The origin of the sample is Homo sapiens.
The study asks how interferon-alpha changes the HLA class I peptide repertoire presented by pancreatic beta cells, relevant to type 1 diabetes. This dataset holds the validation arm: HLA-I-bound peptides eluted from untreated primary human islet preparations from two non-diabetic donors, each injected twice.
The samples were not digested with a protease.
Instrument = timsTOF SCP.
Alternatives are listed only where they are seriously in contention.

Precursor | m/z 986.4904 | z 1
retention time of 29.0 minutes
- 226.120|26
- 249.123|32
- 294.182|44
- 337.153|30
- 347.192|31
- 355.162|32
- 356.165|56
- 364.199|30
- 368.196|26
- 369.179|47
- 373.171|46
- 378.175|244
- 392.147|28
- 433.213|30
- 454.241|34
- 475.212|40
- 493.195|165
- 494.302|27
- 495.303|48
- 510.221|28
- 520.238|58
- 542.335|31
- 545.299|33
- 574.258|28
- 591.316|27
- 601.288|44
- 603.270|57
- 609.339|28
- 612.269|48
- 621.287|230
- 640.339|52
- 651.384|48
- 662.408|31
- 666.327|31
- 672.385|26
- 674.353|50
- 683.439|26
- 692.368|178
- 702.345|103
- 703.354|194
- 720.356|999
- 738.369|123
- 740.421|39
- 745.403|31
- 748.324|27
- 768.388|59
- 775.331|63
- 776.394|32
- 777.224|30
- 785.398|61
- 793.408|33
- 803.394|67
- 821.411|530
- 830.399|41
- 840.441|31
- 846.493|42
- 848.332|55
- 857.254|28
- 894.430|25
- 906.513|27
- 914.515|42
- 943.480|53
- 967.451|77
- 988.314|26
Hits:
- TFEDKVTF, probability 99%
Molecular formula: C46H67N9O15; Theoretical neutral mass: 985.4757 Da; Error: +7.6 ppm; Share of listed intensity explained: 65%; Bond coverage: 6 of 7; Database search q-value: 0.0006; Protein: von Willebrand factor A domain-containing protein 5A (VWA5A, O00534); Taxon: Homo sapiens
Matched peaks:
b2	249.123
int. EDK-H2O	355.162
int. EDK	373.171
b3	378.175
int. FED	392.147
b4	493.195
y4	494.302
int. FEDK	520.238
y5-H2O	591.316
b5-H2O	603.270
y5	609.339
b5	621.287
a6	692.368
b6-H2O	702.345
b6-NH3	703.354
b6	720.356
y6	738.369
a7	793.408
b7-H2O	803.394
b7	821.411